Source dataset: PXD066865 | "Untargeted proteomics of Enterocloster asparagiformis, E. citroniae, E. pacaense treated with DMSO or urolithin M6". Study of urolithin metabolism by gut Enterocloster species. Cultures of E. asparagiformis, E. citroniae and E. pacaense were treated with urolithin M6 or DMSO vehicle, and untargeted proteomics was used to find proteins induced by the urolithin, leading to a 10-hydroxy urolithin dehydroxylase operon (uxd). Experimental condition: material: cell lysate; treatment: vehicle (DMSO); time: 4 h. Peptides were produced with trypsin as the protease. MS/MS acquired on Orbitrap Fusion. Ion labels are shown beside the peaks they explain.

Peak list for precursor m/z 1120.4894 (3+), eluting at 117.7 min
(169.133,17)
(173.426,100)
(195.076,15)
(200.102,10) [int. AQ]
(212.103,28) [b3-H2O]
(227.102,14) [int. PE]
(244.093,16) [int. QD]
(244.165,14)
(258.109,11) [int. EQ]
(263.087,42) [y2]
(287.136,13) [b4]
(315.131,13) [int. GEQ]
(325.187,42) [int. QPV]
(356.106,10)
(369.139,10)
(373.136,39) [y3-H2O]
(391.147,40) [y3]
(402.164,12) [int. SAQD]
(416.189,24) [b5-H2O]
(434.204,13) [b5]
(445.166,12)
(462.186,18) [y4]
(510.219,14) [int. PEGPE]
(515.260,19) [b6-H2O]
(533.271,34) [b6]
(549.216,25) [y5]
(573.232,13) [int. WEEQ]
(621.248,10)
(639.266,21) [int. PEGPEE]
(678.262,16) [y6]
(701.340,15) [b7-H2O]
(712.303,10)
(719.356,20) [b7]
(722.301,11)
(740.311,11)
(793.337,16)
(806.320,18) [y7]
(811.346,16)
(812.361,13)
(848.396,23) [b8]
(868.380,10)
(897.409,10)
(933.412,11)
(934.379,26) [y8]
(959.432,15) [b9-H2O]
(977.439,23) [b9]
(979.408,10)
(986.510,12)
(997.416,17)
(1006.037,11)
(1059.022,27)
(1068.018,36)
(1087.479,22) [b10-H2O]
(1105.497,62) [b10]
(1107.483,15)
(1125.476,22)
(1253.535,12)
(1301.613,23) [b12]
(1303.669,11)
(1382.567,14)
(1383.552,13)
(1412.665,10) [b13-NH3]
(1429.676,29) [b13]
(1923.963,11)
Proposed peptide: TAGGFVWEEQPVQPEGPEETAGEQQESAQDE
Match probability: 0.99
Lower-ranked matches: -
PTMs: none
Elemental formula: C142H207N37O58
Calculated monoisotopic mass: 3358.4386 Da
Error: +2.3 ppm
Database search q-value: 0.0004
Protein match: NUMOD1 domain-containing DNA-binding protein (WMQ36_18940, A0ABV1D9I6)
Organism: Enterocloster hominis
Precursor neutral mass: 3358.446 Da
Order not shown by the fragments: T1-G4, P11-V12, P14-E23, D30-E31